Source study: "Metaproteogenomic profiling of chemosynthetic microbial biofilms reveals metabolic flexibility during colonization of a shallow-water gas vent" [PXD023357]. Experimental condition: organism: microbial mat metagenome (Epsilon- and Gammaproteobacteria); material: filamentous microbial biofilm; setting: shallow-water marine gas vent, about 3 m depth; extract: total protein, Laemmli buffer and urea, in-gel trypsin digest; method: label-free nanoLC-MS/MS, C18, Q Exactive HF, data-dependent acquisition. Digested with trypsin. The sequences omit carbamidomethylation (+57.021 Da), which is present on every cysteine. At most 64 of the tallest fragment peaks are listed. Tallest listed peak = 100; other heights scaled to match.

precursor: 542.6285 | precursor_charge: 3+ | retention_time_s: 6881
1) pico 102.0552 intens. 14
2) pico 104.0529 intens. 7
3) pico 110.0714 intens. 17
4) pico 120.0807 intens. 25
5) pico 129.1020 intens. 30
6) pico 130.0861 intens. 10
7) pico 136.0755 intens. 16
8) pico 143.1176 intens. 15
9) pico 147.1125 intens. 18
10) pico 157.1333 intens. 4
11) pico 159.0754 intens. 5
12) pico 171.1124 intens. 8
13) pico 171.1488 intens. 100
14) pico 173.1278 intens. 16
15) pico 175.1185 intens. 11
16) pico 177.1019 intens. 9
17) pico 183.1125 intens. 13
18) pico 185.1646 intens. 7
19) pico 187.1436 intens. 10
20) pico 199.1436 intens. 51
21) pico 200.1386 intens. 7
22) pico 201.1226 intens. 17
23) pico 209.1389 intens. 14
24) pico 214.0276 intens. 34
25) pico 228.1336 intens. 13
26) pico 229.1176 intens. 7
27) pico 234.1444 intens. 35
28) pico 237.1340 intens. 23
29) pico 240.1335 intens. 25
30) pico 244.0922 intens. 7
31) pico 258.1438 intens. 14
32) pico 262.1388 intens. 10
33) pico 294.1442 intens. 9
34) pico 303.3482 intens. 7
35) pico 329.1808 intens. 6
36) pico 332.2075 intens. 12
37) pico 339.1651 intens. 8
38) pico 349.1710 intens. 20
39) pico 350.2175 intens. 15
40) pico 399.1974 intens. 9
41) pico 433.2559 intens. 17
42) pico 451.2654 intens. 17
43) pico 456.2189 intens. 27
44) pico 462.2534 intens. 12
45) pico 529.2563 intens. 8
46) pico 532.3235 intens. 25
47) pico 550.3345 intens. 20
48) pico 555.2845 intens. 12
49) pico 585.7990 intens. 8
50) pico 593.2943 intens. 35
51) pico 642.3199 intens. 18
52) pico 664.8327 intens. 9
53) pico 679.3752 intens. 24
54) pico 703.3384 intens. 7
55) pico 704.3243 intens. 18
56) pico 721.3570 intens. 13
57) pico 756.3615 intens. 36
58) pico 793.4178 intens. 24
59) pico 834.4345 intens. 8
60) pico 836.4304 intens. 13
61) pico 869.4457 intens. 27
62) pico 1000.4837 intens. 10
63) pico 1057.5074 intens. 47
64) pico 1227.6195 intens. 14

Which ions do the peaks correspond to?
a2+ at 171.15, b2+ at 199.14, y10+ at 1057.51, y7+ at 756.36, y1-H2O+ at 129.10, y8+ at 869.45, y4+ at 456.22, internal VTG-H2O at 240.13, y1+ at 147.11, y6+ at 642.32, immonium H at 110.07, internal VTG at 258.14, y12+ at 1227.62, internal GLG at 228.13, y5+ at 555.28, y2+ at 262.14, y9+ at 1000.48, y1-NH3+ at 130.09, y3+ at 399.20, y13++ at 664.83, y10++ at 529.26, y11++ at 585.80, immonium M at 104.05, internal TGLG at 329.18

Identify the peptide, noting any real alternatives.
VVVTGLGMINSVGHDK
ID confidence: almost certain, 99%

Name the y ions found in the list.
y1, y2, y3, y4, y5, y6, y7, y8, y9, y10, y11, y12 and y13.